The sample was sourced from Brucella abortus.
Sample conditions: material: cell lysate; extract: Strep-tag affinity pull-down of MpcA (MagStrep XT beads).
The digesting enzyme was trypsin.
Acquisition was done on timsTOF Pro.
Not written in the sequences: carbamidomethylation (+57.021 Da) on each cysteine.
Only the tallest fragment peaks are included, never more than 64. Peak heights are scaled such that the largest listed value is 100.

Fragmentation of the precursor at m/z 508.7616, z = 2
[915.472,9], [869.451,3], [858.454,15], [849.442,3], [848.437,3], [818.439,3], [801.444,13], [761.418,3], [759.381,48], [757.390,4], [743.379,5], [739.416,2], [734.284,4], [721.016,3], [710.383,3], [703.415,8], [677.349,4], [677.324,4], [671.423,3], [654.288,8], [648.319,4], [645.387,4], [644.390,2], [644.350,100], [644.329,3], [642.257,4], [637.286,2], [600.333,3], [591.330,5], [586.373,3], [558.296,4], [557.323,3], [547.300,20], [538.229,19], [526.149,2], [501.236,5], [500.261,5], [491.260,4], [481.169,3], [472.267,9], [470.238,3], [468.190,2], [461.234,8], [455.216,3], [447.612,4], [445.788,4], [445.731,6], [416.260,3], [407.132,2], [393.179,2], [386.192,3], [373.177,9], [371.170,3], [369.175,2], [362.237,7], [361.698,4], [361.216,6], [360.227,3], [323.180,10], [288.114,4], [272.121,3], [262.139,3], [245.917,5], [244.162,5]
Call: TGVDPWSVR (99%)
Modifications: none | Molecular formula: C45H69N13O14 | Calculated mass: 1015.5087 Da | Mass error: -0.0 ppm | Intensity explained: 46% | Cleavages seen: 6 of 8 | Stretches of unproven order: S7-R9
What each peak is: y5 = 644.350, y6 = 759.381, y4 = 547.300, y7 = 858.454, b4 = 373.177, y8 = 915.472, y3 = 361.216, int PWS = 371.170, int PWSV = 470.238